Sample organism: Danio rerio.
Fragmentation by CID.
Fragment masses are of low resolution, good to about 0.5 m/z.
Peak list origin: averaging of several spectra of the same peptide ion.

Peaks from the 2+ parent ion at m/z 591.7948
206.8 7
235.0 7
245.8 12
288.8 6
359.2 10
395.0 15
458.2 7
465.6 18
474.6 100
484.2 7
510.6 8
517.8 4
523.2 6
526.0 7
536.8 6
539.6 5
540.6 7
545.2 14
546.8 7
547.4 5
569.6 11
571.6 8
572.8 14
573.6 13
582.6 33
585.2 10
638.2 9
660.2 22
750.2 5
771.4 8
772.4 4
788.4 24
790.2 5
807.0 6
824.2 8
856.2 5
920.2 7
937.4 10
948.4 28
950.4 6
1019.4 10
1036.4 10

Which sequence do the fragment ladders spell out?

The precursor appears at m/z 591.7948 with charge 2+; its neutral mass is 1181.575 Da.

The y ions, taken from the C-terminus, build up from water plus a proton (19.018):
y? 359.2: +340.2 = an unassigned stretch
y? 458.2: +99.0 = V
y? 545.2: +87.0 = S
y? 660.2: +115.0 = D
y? 788.4: +128.2 = K/Q
y? 948.4: +160.0 = possibly C + G (order not shown)
y? 1019.4: +71.0 = A
Whole peptide (MH+) minus the last y ion: 163.2 = Y

Take a proton (1.007) as the start and read the b series from the N-terminus:
b? 235.0: +234.0 = an unassigned stretch
b? 395.0: +160.0 = possibly C + G (order not shown)
b? 523.2: +128.2 = K/Q
b? 638.2: +115.0 = D
b? 824.2: +186.0 = possibly W, or A + D, or E + G, or S + V (order not shown)
b? 937.4: +113.2 = L/I
b? 1036.4: +99.0 = V
The gap from the last b ion to the whole peptide (MH+, less water) is 128.2, which corresponds to K/Q

These singly charged ions give only part of the sequence: YA[gap 160.0](K/Q)DSVLV(K/Q). Any L could be I.

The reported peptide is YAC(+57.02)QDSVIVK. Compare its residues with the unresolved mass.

C(+57.02) accounts for the 160.0 gap (calc. 160.031).
The peptide's calculated mass is 1181.575 Da.

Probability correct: 99%
Annotation:
359.2,y3+
458.2,y4+
545.2,y5+
660.2,y6+
788.4,y7+
948.4,y8+
474.6,y8++
1019.4,y9+
235.0,b2+
395.0,b3+
523.2,b4+
638.2,b5+
824.2,b7+
937.4,b8+
1036.4,b9+
771.4,y7-NH3+
465.6,y8-H2O++
920.2,b8-NH3+
582.6,prec-H2O++
772.4,y7-NH3+ isotope